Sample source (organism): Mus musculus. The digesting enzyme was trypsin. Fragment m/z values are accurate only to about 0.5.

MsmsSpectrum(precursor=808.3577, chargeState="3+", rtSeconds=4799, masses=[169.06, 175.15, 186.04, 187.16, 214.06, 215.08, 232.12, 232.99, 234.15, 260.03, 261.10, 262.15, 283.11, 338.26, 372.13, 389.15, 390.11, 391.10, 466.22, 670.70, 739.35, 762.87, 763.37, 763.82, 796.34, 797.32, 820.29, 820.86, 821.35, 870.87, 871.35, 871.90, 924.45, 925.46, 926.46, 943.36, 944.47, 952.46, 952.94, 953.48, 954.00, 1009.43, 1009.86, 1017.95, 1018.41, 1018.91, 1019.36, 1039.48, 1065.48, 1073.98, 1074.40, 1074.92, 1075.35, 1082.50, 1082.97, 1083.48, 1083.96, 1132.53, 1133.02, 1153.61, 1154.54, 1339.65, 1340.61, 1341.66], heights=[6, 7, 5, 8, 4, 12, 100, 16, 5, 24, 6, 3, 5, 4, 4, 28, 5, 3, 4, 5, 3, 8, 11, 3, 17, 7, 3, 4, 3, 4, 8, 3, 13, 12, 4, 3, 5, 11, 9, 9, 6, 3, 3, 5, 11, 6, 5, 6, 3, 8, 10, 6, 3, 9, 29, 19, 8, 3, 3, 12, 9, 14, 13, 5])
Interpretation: C[+57.0215]VEMYTDGKWNDKGC[+57.0215]LQYR
P(correct): 99%
Monoisotopic mass: 2422.0504 Da
Mass error: +0.3 ppm
Explained intensity: 56%
Source protein: Pulmonary surfactant-associated protein A (Sftpa1, P35242)
Species: Mus musculus
Neutral mass: 2422.051 Da
Residues whose order the peaks leave open: C1-V2, G8-K9, C15-L16
What each peak is: 232.12: a2, 1082.97: y17(2+), 389.15: b3, 260.03: b2, 796.34: y6, 1339.65: y10, 1340.61: y10 M+1, 924.45: y7, 1153.61: y9, 1018.41: y16(2+), 952.46: y15(2+), 1154.54: y9 M+1, 762.87: y12(2+), 797.32: y6 M+1, 175.15: y1, 1039.48: y8, 390.11: b3 M+1, 338.26: y2, 870.87: y14(2+), 466.22: y3, 739.35: y5, 820.29: y13(2+)